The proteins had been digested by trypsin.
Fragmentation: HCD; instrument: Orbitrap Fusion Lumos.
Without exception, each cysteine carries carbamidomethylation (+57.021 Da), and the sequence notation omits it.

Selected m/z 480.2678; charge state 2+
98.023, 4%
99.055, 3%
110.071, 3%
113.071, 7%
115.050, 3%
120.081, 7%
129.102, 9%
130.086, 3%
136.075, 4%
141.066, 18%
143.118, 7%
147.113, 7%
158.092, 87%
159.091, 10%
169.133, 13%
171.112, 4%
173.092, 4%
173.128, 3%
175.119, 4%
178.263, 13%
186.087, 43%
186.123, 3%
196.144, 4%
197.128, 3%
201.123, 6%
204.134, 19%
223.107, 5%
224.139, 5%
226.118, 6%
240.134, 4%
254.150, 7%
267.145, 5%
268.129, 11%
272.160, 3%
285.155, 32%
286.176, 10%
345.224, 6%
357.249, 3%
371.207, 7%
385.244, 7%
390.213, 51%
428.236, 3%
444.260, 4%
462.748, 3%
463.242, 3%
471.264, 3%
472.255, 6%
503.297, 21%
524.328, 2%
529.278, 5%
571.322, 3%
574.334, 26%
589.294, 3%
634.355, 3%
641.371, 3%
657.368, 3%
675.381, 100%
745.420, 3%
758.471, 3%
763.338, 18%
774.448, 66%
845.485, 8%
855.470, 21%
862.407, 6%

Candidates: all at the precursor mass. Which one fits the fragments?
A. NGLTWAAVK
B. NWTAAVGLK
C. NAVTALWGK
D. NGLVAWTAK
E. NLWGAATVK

Selected: C, NAVTALWGK. Ion types: b and y; matched: 5 for A, 2 for B, 10 for C, 4 for D and 2 for E.

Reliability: 99%
Peak labels:
* 129.10 = y1-H2O
* 130.09 = y1-NH3
* 143.12 = int. AV-CO
* 147.11 = y1
* 158.09 = a2
* 159.09 = immonium W
* 171.11 = int. AV
* 173.09 = int. TA
* 173.13 = int. VT-CO
* 186.09 = b2
* 186.12 = y2-H2O
* 201.12 = int. VT
* 204.13 = y2
* 254.15 = int. AVT-H2O
* 267.15 = b3-H2O
* 268.13 = b3-NH3
* 272.16 = int. AVT
* 285.16 = b3
* 286.18 = int. TAL
* 371.21 = int. ALW
* 385.24 = int. VTAL
* 390.21 = y3
* 471.26 = parent-H2O²⁺
* 472.26 = int. TALW
* 503.30 = y4
* 574.33 = y5
* 657.37 = y6-H2O
* 675.38 = y6
* 774.45 = y7
* 845.49 = y8